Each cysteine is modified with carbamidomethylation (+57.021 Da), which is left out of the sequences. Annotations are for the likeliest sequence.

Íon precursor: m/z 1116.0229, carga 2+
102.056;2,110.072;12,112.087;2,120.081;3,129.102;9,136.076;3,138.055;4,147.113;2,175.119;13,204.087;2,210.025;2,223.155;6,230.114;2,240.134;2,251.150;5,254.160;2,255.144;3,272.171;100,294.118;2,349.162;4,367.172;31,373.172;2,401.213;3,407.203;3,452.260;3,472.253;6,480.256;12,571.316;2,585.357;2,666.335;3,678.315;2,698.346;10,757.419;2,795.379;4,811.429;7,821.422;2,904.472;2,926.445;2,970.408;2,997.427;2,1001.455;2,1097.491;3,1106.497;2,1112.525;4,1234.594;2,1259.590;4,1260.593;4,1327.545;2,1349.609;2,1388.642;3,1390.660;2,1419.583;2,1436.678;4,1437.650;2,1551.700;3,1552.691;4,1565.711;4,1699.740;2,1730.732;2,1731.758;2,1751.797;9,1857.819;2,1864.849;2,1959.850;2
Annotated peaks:
ion	m/z
y_1 +R	175.119
y_2 +P	272.171
y_5 +IAD	571.316
y_7 +SV	757.419
y_8 +F	904.472
y_11 +SNE	1234.594
y_12 +D	1349.609
y_13 +S	1436.678
y_14 +E	1565.711
y_15 +W	1751.797
y_16 +I	1864.849
y_17++ +H	1001.455
b_2 +TQ	230.114
b_3 +H	367.172
b_4 +I	480.256
b_5 +W	666.335
b_6 +E	795.379
b_8 +SD	997.427
b_11 +SNE	1327.545
b_17	1959.850
y_2-H2O	254.160
y_2-NH3	255.144
b_3-H2O	349.162
a_4	452.260
internal HI-CO	223.155
internal HI	251.150
imm(E)	102.056
imm(H)	110.072
imm(R-NH3)	112.087
imm(F)	120.081
Likeliest peptide: TQHIWESDSNEFSVIADPR (prob. 99%)
Share of listed intensity explained: 69%
Cleavages seen: 12 of 18
Protein's organism: Homo sapiens
Measured neutral mass: 2230.031 Da
Order taken from the database: T1-Q2, S9-E11, S13-V14, I15-D17

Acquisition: The sample comes from Homo sapiens. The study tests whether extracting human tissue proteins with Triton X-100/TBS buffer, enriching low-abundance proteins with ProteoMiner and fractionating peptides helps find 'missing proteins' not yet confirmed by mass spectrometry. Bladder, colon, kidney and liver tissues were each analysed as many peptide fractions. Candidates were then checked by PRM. Sample details: material: liver tissue; method: LC-MS/MS, Q Exactive HF. Fragmentation = HCD.